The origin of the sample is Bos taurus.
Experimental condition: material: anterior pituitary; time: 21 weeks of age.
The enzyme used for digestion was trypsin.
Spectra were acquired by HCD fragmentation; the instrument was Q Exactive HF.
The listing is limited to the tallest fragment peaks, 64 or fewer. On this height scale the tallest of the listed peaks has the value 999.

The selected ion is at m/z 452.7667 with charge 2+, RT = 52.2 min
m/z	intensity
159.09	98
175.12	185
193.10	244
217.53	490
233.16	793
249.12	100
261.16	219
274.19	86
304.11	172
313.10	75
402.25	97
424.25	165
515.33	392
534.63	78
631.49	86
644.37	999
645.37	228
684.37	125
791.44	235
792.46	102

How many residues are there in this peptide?
Residue count: 7.

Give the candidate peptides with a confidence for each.
LFEIQRV - confident, 99%

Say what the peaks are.
274.19 → y2
402.25 → y3
515.33 → y4
644.37 → y5
791.44 → y6
261.16 → b2
233.16 → a2

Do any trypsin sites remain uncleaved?
Missed sites: 1, after R6.